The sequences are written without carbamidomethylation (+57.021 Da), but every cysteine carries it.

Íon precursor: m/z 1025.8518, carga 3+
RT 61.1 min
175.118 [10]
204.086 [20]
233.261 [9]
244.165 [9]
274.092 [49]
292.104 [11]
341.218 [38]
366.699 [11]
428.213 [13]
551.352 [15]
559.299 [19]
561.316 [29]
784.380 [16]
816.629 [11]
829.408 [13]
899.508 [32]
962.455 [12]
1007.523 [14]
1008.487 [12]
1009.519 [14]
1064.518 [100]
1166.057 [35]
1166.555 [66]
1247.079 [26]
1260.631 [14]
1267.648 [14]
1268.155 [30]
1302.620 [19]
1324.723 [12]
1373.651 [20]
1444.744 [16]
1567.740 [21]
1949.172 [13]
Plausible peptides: {"GQLEKPPAPNQAMVVAAAGDACPPQHVPPK": 0.60}
Observed mass: 3074.534 Da
Annotated peaks: y2 at 244.165, y3 at 341.218, b4 at 428.213, int PPQHV at 559.299, y8 at 899.508, y25 2+ at 1260.631, y12 at 1302.620, y13 at 1373.651

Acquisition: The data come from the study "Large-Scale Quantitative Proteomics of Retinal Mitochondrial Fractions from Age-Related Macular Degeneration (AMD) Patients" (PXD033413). The biological material was derived from Homo sapiens. Sample details: material: retinal pigment epithelium, organelle-enriched fraction; clinical group: no AMD (Minnesota Grading System stage 1). The digest was prepared with trypsin. Spectrometer: Orbitrap Fusion Lumos.